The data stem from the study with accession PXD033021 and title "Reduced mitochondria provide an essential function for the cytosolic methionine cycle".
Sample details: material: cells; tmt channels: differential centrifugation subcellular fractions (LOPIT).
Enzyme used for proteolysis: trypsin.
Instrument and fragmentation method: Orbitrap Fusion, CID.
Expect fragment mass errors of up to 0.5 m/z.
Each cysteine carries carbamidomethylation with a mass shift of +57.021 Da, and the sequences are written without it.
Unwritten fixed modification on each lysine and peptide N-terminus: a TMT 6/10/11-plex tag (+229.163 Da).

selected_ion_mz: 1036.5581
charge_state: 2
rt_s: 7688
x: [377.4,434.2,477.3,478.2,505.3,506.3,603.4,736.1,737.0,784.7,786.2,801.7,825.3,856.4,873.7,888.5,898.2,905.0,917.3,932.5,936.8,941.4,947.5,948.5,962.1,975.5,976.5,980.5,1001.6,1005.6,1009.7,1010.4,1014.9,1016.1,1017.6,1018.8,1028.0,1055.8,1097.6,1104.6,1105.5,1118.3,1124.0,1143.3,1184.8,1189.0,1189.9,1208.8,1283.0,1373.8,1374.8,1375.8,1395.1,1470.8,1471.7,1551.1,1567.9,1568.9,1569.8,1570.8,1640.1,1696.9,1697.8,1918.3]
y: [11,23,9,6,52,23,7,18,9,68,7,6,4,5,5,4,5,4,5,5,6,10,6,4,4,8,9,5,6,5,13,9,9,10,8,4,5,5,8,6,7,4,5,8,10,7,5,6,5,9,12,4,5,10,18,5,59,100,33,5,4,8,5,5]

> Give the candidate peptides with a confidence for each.
FGAPPPTAESPLTSALMR (very strong)

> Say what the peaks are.
888.5	y8
975.5	y9
1104.6	y10
1373.8	y13
1470.8	y14
736.1	y14²⁺
1567.9	y15
784.7	y15²⁺
377.4	b1
434.2	b2
505.3	b3
1097.6	b9
1184.8	b10
477.3	a3
506.3	b3 13C

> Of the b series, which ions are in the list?
b1, b2, b3, b9 and b10.

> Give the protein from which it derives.
USP domain-containing protein (PAPYR_7907, A0ABQ8UIY8), residues 568 to 585.

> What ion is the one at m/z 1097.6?
m/z 1097.6 corresponds to b9, i.e. the first 9 residues (FGAPPPTAE), charge 1+.

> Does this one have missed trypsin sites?
No site was missed.